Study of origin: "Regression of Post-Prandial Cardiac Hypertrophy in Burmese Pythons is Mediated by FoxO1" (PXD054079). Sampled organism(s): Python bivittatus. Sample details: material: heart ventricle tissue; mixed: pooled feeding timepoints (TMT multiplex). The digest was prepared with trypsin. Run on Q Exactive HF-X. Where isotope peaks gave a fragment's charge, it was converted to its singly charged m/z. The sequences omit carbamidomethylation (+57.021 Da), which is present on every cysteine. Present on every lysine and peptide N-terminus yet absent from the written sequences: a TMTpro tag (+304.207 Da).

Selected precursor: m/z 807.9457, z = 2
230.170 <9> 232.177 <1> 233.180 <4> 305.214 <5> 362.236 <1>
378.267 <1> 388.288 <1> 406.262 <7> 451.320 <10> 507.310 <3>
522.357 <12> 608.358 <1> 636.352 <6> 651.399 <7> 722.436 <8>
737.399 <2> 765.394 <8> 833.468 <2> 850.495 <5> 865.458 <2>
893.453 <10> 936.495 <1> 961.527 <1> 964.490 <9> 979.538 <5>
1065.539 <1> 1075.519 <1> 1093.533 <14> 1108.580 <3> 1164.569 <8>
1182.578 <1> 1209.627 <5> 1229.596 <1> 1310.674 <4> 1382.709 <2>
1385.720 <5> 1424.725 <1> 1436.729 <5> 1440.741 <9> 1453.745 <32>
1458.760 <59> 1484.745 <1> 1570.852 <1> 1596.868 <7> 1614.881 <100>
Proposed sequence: TTEEQAEAK
Estimated probability: 99%
Mods: only the fixed ones; Theoretical neutral mass: 1613.8758 Da; Precursor error: +0.7 ppm; Intensity explained: 62%; Source protein: Geranylgeranyl transferase type-2 subunit alpha (RABGGTA, A0A9F2RCT5); Species: Python bivittatus; Order taken from the database: none
Annotated peaks:
305.214  tag ion
378.267  a1
406.262  b1
451.320  y1
507.310  b2
522.357  y2
608.358  a3
636.352  b3
651.399  y3
722.436  y4
737.399  a4
765.394  b4
833.468  y5-NH3
850.495  y5
865.458  a5
893.453  b5
936.495  a6
961.527  y6-H2O
964.490  b6
979.538  y6
1065.539  a7
1075.519  b7-H2O
1093.533  b7
1108.580  y7
1164.569  b8
1209.627  y8
1614.881  prec